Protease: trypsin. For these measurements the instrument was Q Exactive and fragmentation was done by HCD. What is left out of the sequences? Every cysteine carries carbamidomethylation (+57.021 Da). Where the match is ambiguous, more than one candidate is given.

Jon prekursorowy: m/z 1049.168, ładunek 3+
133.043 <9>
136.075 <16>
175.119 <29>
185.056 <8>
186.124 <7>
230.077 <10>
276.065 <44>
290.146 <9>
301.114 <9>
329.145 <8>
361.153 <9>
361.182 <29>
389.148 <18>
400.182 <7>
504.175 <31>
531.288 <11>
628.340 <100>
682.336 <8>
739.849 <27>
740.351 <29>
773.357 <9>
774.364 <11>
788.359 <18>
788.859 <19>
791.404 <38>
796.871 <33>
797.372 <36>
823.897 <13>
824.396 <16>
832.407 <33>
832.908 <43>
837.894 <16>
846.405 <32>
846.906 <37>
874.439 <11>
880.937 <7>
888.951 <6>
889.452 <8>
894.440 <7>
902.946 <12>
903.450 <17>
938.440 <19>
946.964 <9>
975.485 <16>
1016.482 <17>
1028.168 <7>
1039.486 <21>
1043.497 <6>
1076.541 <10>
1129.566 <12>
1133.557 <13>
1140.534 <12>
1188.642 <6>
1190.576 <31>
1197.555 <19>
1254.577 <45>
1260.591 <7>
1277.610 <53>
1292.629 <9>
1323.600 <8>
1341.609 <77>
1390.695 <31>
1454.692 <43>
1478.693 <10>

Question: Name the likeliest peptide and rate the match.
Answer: CDIDIRKDLYAN[+0.9840]NVLSGGTTM[+15.9949]YPGIADR (high, 99%)

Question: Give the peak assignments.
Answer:
  133.043 a1
  136.075 imm(Y)
  175.119 y1
  230.077 internal-N[+0.9840]N
  276.065 b2
  290.146 y2
  301.114 internal-AN[+0.9840]N
  329.145 internal-N[+0.9840]NV
  361.153 a3
  361.182 y3
  389.148 b3
  400.182 internal-AN[+0.9840]NV
  504.175 b4
  531.288 y5
  628.340 y6
  682.336 b11^2+
  739.849 b12^2+
  740.351 b12^2+ isotope
  773.357 b6
  788.359 b13-17^2+
  788.859 b13-17^2+ isotope
  791.404 y7
  796.871 b13^2+
  797.372 b13^2+ isotope
  837.894 b14-17^2+
  846.405 b14^2+
  846.906 b14^2+ isotope
  874.439 y8-64
  894.440 b15-17^2+
  902.946 b15^2+
  903.450 b15^2+ isotope
  938.440 y8
  975.485 y9-64
  1016.482 b8
  1039.486 y9
  1043.497 parent-17^3+
  1076.541 y10-64
  1129.566 b9
  1133.557 y11-64
  1140.534 y10
  1190.576 y12-64
  1197.555 y11
  1254.577 y12
  1277.610 y13-64
  1292.629 b10
  1323.600 y13-18
  1341.609 y13
  1390.695 y14-64
  1454.692 y14
  1478.693 b12